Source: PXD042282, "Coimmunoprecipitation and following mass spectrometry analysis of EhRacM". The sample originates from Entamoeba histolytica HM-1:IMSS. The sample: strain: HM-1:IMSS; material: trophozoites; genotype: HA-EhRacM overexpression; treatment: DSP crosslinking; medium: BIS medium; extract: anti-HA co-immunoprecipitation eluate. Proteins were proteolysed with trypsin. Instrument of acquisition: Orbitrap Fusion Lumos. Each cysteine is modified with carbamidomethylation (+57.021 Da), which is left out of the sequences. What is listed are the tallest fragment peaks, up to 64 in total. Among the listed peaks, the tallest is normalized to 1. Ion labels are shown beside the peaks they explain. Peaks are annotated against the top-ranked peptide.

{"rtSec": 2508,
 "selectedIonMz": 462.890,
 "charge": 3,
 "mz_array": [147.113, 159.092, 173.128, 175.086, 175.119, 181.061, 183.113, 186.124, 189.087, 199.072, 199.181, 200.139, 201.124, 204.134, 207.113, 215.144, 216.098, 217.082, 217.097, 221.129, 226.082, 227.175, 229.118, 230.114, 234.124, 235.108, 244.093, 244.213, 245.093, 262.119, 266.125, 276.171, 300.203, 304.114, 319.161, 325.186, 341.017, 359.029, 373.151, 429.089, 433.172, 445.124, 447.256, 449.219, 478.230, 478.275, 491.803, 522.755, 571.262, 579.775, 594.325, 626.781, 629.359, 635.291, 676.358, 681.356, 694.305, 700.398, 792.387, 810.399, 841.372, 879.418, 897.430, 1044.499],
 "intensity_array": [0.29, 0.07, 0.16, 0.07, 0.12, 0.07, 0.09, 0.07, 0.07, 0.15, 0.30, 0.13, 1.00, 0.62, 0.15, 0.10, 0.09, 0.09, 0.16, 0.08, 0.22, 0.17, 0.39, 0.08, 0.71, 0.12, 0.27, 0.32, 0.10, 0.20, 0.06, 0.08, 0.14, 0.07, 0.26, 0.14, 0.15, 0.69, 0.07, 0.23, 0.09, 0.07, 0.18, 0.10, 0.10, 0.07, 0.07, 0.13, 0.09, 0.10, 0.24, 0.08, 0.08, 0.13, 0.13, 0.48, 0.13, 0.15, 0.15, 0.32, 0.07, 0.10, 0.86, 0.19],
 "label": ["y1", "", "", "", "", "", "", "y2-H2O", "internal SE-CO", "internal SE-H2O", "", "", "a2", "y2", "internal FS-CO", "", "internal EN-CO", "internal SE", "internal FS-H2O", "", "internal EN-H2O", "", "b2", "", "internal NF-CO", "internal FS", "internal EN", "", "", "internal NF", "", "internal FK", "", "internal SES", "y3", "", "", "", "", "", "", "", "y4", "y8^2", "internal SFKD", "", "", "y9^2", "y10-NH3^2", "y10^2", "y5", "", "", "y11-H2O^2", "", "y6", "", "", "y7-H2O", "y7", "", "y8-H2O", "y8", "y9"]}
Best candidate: VENFSESFKDGK (99%)
Modified residues: none | Elemental formula: C61H91N15O22 | Calculated mass: 1385.6463 Da | Matched intensity: 66% | Order not shown by the fragments: V1-E2